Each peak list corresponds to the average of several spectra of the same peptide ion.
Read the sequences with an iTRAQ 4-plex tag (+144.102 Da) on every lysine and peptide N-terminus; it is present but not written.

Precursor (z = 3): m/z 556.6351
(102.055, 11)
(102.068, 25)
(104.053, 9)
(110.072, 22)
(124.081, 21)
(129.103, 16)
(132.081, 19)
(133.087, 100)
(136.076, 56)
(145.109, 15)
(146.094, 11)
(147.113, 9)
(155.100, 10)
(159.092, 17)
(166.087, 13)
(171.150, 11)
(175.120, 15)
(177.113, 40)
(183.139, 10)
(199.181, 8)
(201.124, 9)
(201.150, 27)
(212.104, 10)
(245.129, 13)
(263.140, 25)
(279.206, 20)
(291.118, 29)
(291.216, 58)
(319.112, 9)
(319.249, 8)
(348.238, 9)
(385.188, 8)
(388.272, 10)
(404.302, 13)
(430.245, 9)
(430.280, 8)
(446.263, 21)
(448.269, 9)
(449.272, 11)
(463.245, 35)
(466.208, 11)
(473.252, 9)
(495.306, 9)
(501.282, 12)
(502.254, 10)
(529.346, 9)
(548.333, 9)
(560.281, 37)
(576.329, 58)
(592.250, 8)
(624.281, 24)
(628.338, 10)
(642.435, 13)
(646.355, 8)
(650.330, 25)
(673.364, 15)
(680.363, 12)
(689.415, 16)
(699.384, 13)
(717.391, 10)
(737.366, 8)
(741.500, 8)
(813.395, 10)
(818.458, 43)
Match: GFNIIELLSASGM[Oxidation]R (confidence 0.99)
Formula: C70[13C]3H122N19[15N]O22S
Monoisotopic mass: 1666.8834 Da
Bond coverage: 8 of 13
Order not fixed by the main ion series: G1-N3, S9-A10, S11-M13
Fragment matches:
  576.33 b4
  818.46 b6
  560.28 y6-CH4SO
  463.25 b3
  624.28 y6
  689.42 b5
  673.36 y7-CH4SO
  145.11 whole tag
  175.12 y1
  102.06 immonium E
  466.21 y4
  473.25 y5-CH4SO
  104.05 immonium M
  548.33 a4
  737.37 y7

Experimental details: Organism of origin: Plasmodium falciparum. The method of fragmentation was HCD.